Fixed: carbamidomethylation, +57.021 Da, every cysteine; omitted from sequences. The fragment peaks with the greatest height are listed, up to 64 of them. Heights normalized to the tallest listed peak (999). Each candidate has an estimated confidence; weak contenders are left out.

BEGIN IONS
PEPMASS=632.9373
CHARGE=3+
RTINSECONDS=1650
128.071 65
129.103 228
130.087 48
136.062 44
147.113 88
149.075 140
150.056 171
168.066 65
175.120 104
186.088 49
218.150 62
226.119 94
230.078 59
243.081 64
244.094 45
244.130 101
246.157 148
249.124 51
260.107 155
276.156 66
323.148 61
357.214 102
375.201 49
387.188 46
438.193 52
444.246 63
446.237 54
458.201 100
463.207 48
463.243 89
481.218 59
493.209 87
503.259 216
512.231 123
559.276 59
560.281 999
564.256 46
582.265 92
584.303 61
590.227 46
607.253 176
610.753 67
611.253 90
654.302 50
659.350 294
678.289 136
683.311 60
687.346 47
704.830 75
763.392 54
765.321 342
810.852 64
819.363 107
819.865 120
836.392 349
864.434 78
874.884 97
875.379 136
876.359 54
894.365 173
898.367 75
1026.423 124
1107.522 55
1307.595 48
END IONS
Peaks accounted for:
147.113 y1
218.150 y2
493.209 y4
607.253 y5
678.289 y6
765.321 y7
894.365 y8
244.130 b2
357.214 b3
444.246 b4
559.276 b5
875.379 b8
438.193 b8(2+)
129.103 y1-H2O
130.087 y1-NH3
590.227 y5-NH3
876.359 y8-H2O
226.119 b2-H2O
Proposed peptides:
#1 DKISDSNDQESANCDAK: 99%
Chemical formula: C72H117N23O35S
Calculated mass: 1895.7803 Da
Explained intensity: 29%
Bond coverage: 12 of 16
Measured neutral mass: 1895.790 Da

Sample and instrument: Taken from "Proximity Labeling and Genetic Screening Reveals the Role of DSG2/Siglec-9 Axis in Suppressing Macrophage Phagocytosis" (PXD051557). Source species: Homo sapiens. The sample: strain: A375 melanoma cell line; material: cells; extract: streptavidin enrichment of biotinylated proteins. Proteolysis was carried out with trypsin. Precursors were fragmented using HCD; instrument: Q Exactive.